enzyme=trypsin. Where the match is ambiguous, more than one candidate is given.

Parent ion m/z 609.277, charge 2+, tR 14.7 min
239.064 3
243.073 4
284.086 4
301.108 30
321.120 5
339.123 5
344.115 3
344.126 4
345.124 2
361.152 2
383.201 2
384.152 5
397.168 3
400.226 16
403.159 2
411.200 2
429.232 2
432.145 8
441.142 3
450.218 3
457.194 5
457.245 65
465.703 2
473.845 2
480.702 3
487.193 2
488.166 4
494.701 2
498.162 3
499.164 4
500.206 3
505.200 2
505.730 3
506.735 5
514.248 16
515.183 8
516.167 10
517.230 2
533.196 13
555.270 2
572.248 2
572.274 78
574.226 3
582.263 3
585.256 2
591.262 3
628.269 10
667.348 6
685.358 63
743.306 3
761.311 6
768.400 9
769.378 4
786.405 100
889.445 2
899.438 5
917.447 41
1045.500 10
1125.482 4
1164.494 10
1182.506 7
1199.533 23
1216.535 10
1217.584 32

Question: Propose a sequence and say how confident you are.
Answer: GDQMTLDGPQR
How sure: 99%

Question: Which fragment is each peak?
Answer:
y7	786.405
y5	572.274
y4	457.245
y6	685.358
y8	917.447
b3	301.108
y3	400.226
y9-H2O²⁺	514.248
b5	533.196
y9	1045.500
b5-NH3	516.167
b6-H2O	628.269
y7-H2O	768.400
b4	432.145
b5-H2O	515.183
b7	761.311
y6-H2O	667.348
y8-H2O	899.438
y7-NH3	769.378
b3-NH3	284.086
y8-H2O²⁺	450.218
b7-H2O	743.306
y10-NH3²⁺	572.248
internal-QMT	361.152
y3-NH3	383.201
a5	505.200

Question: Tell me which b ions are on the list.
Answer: b3, b4, b5 and b7.

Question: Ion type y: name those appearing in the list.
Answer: y3, y4, y5, y6, y7, y8 and y9.

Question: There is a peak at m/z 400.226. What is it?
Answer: m/z 400.226 is due to y3, that is, the last 3 residues (PQR), charge 1+.